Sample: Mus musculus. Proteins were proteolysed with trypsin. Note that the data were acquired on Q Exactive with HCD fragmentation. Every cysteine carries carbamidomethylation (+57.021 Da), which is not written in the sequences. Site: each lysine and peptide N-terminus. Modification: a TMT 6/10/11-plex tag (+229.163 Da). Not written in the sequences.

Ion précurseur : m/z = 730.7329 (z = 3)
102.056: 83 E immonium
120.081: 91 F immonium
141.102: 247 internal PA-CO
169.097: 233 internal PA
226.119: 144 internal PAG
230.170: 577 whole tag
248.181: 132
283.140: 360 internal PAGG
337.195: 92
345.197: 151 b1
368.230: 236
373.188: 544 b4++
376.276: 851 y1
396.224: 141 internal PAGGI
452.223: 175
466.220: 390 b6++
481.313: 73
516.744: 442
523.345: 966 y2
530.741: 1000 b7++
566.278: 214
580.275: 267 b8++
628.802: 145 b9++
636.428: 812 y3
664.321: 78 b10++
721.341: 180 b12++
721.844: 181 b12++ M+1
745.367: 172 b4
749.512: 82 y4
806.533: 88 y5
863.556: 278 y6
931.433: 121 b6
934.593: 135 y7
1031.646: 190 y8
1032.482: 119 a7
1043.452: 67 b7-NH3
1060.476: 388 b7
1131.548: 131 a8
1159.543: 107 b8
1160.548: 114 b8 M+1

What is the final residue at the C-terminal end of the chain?
Lysine [K].

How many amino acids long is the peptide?
16 amino acid residues.

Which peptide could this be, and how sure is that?
* DREDGEEVPAGGILFK [0.99]

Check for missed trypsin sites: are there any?
Yes; the enzyme missed 1, after R2.

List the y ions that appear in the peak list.
y1, y2, y3, y4, y5, y6, y7 and y8.

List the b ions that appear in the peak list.
b1, b4, b6, b7, b8, b9, b10 and b12.